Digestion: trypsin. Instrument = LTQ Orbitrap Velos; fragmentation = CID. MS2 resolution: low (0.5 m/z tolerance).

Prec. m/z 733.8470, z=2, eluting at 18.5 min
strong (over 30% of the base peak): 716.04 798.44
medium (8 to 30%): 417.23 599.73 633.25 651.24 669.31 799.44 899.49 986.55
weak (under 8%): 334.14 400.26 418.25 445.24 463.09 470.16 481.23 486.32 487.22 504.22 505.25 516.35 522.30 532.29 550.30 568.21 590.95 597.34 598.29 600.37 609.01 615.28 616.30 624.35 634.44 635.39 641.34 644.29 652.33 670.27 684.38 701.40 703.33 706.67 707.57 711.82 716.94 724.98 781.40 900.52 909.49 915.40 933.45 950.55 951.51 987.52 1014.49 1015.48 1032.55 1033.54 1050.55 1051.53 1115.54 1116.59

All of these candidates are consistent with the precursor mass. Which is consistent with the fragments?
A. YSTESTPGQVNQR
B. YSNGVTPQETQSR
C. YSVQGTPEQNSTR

A. A count of matched b and y ions gives 15 for A, 2 for B and 2 for C.

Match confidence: confident, 99%
Annotation:
- y3, 417.23
- y3 13C, 418.25
- b4, 481.23
- y4, 516.35
- b5-H2O, 550.30
- b5, 568.21
- y11-H2O++, 599.73
- y11++, 609.01
- y5, 644.29
- b6-H2O, 651.24
- b6, 669.31
- b6 13C, 670.27
- y6, 701.40
- parent-H2O++, 724.98
- y7-NH3, 781.40
- y7, 798.44
- y7 13C, 799.44
- y8, 899.49
- y8 13C, 900.52
- b9-H2O, 933.45
- b9, 951.51
- y9, 986.55
- y9 13C, 987.52
- b10-H2O, 1032.55
- b10, 1050.55
- b10 13C, 1051.53
- y10, 1115.54
- y10 13C, 1116.59